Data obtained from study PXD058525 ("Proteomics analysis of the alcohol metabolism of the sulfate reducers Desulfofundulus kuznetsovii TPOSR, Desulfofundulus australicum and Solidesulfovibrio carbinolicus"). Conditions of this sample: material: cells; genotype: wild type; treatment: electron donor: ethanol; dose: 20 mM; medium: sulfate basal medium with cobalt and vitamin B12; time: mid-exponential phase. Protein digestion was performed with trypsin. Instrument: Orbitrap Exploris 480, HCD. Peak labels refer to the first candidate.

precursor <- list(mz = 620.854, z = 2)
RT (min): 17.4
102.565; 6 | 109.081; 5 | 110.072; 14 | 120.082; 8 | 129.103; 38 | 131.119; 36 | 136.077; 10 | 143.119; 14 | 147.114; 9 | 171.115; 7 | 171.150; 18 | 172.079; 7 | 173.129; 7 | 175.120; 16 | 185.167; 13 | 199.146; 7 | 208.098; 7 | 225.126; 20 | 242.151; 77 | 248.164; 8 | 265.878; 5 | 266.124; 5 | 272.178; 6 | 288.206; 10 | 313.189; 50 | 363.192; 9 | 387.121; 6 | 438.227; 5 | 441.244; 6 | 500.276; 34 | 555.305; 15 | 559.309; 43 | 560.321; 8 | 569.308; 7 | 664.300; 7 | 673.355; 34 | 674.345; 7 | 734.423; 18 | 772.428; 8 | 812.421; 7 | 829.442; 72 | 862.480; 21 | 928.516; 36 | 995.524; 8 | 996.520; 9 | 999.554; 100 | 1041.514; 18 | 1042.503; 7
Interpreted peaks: 147.114 y1 | 248.164 y2 | 363.192 y3 | 559.309 y5 | 673.355 y6 | 772.428 y7 | 829.442 y8 | 928.516 y9 | 999.554 y10 | 500.276 y10^2 | 242.151 b2 | 313.189 b3 | 129.103 y1-18 | 812.421 y8-17 | 555.305 y11-18^2 | 225.126 b2-17 | 143.119 int. AV-28 | 171.115 int. AV
Best hit: LQAVGVNPVDTK
Chance of being right: 99%
Chemical formula: C54H93N15O18; Monoisotopic mass: 1239.6823 Da; Bonds covered: 9 of 11; Observed mass: 1239.693 Da; Residues whose order the peaks leave open: L1-Q2, P8-V9